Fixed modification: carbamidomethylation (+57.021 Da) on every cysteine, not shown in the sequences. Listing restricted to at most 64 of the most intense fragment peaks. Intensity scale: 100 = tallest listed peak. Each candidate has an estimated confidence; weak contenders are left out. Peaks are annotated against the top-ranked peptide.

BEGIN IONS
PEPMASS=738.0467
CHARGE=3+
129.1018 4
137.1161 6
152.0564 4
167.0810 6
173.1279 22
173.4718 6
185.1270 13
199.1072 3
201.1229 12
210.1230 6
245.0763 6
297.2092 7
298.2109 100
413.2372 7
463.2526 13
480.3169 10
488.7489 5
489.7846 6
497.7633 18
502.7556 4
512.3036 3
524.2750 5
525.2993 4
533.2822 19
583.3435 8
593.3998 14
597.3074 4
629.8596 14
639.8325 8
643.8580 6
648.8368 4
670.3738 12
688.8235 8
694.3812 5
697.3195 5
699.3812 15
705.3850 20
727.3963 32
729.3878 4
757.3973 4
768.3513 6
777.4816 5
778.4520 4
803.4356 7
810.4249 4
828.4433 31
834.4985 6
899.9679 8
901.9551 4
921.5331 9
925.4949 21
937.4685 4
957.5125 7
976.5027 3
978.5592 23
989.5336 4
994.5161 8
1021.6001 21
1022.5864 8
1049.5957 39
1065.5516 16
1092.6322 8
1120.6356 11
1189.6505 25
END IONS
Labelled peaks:
- a2, 173.1279
- y1, 185.1270
- int. PT, 199.1072
- b2, 201.1229
- y2, 298.2109
- y3, 413.2372
- y9²⁺, 463.2526
- b4, 480.3169
- b10²⁺, 489.7846
- y10-H3PO4²⁺, 497.7633
- y4, 512.3036
- b11²⁺, 525.2993
- y11-H3PO4²⁺, 533.2822
- y5, 583.3435
- b5, 593.3998
- y13-H3PO4²⁺, 597.3074
- b14-H3PO4²⁺, 643.8580
- y6, 670.3738
- b15-H3PO4²⁺, 694.3812
- parent-H3PO4³⁺, 705.3850
- y7, 727.3963
- b7, 777.4816
- y8-H2O, 810.4249
- y8, 828.4433
- b8, 834.4985
- b9, 921.5331
- y9, 925.4949
- y20-H3PO4²⁺, 957.5125
- b10, 978.5592
- y10-H3PO4, 994.5161
- a11, 1021.6001
- a11 isotope, 1022.5864
- b11, 1049.5957
- y11-H3PO4, 1065.5516
- a12, 1092.6322
- b12, 1120.6356
- b13-H3PO4, 1189.6505
Top hit: TVIR[Label:13C(6)15N(4)]LPSGSGAAS[Phospho]PTGSAVDIR[Label:13C(6)15N(4)]
Confidence: confident
Chemical formula: C77[13C]12H155N20[15N]8O34P
Mass error: +0.9 ppm
Backbone bonds with an ion: 18 of 21
Measured neutral mass: 2211.118 Da
Stretches of unproven order: T1-V2, I3-R4, P6-S7

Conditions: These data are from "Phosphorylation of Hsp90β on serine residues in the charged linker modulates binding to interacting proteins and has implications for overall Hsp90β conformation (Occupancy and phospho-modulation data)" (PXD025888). The sample comes from Homo sapiens. Mass spectrometer: Orbitrap Fusion.